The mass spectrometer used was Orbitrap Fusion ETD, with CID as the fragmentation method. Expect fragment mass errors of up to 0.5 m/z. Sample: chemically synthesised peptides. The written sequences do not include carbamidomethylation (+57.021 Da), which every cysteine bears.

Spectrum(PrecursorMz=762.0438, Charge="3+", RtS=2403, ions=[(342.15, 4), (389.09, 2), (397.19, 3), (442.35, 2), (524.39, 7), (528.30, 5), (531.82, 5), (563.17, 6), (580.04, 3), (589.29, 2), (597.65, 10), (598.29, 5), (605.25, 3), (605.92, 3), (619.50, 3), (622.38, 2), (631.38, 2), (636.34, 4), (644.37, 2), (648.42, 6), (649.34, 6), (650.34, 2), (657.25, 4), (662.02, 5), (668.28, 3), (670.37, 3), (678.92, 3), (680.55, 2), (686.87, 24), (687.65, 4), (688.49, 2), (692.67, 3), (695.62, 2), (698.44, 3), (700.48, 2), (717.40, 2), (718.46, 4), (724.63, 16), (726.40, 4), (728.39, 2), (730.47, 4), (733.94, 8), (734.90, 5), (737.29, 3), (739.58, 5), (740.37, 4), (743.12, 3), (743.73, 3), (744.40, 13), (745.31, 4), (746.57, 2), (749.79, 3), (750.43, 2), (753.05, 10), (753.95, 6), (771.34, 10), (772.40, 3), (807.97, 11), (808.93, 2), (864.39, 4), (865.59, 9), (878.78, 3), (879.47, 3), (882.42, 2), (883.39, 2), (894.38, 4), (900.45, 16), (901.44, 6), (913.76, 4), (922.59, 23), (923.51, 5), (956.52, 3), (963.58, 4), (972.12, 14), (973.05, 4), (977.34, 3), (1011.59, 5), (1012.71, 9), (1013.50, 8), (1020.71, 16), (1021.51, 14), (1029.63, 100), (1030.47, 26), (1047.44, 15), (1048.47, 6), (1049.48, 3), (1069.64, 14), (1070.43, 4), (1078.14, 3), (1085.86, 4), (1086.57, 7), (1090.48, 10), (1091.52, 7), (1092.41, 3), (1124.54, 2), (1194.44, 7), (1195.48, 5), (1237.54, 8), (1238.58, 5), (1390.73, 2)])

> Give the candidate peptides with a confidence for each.
IIDVNDHSPVFFENEMHLK
Probability correct: 0.99
Alternatives: -

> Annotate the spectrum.
397.19 [y3]; 528.30 [y4]; 657.25 [y5]; 771.34 [y6]; 900.45 [y7]; 1047.44 [y8]; 1194.44 [y9]; 597.65 [y9++]; 807.97 [y13++]; 865.59 [y14++]; 922.59 [y15++]; 972.12 [y16++]; 1029.63 [y17++]; 724.63 [y18+++]; 342.15 [b3]; 670.37 [b6]; 894.38 [b8]; 1090.48 [b10]; 1237.54 [b11]; 1012.71 [b17++]; 1069.64 [b18++]; 686.87 [y17+++ or y11-H2O++]; 772.40 [y6 isotope]; 901.44 [y7 isotope]; 1048.47 [y8 isotope]; 1091.52 [b10 isotope]; 1195.48 [y9 isotope]; 1238.58 [b11 isotope]

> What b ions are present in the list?
b3, b6, b8, b10, b11, b17 and b18.

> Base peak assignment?
m/z 1029.63 is y17++: the last 17 residues (DVNDHSPVFFENEMHLK), charge 2+.

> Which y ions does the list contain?
y3, y4, y5, y6, y7, y8, y9, y13, y14, y15, y16, y17 and y18.